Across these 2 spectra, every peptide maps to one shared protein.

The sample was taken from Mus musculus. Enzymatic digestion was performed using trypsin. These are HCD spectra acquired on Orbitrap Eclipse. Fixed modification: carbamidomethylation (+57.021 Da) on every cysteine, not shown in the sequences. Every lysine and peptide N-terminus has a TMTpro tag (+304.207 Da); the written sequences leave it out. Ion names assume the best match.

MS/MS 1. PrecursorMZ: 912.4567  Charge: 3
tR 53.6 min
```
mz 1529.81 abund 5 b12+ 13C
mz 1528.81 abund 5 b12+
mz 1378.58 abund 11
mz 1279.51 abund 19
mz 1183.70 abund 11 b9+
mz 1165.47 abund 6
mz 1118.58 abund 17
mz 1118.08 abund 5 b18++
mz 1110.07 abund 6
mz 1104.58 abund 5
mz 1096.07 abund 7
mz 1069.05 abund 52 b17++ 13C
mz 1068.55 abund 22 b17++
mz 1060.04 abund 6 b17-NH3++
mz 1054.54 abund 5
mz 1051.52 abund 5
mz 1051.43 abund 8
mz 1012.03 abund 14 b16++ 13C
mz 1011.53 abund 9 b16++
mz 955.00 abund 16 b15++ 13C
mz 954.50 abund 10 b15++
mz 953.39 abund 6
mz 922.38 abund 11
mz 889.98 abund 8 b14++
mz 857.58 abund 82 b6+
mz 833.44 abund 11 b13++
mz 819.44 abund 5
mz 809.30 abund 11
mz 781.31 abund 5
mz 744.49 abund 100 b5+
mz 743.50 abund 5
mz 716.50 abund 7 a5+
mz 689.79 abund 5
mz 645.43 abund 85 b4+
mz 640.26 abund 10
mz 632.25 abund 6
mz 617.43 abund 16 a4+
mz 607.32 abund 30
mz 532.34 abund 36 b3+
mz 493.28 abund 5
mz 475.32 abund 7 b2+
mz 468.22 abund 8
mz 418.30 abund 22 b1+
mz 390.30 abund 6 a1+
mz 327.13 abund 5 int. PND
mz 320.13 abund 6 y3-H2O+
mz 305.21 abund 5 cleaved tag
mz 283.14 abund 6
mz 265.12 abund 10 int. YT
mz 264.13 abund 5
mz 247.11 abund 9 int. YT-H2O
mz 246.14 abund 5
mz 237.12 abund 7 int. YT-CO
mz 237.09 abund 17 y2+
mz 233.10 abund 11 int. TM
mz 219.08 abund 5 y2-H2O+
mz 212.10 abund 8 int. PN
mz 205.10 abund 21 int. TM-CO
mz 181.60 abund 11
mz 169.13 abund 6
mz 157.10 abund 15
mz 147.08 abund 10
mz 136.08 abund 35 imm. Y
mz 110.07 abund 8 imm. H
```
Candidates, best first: {"LGGIVLPNDGQCHLENNVYTMS": "99%"}

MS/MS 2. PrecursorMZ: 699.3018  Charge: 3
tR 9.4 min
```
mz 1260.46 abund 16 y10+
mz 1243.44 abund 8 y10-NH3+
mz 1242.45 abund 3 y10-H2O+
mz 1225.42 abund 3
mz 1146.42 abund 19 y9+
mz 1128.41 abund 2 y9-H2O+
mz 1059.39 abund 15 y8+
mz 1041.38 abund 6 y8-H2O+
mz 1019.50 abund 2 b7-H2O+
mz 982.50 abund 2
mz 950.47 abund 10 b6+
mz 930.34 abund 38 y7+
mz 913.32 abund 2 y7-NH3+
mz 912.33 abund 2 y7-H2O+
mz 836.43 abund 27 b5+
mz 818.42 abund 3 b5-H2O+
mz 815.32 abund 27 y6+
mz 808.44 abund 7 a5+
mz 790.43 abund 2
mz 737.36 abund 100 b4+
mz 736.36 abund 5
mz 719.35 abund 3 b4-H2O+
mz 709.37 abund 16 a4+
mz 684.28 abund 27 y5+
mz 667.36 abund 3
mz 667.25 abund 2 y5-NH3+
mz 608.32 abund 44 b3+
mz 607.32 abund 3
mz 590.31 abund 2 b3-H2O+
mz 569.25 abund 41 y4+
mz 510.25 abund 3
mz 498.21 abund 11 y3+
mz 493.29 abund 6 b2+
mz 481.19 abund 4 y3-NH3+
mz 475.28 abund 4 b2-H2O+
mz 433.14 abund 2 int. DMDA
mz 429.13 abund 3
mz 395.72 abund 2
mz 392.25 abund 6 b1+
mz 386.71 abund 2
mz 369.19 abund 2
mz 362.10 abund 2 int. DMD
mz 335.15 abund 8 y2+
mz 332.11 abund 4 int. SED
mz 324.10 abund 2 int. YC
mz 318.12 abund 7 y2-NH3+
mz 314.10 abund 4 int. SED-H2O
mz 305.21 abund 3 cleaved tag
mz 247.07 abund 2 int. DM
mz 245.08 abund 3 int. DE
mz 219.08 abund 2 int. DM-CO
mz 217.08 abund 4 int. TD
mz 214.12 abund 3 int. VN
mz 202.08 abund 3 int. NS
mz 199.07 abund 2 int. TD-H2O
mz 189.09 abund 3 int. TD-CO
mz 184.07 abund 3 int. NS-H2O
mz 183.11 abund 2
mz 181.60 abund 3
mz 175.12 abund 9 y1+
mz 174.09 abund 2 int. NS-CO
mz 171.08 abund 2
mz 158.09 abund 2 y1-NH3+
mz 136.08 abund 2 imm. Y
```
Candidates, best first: {"STDEVNSEDMDAYCR": "99%"}

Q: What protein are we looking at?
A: Integrin beta-1 (Itgb1, P09055).

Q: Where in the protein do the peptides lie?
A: LGGIVLPNDGQCHLENNVYTMS (290-311), STDEVNSEDMDAYCR (503-517).

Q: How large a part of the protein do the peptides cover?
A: Covered residues: 37/798 (5%).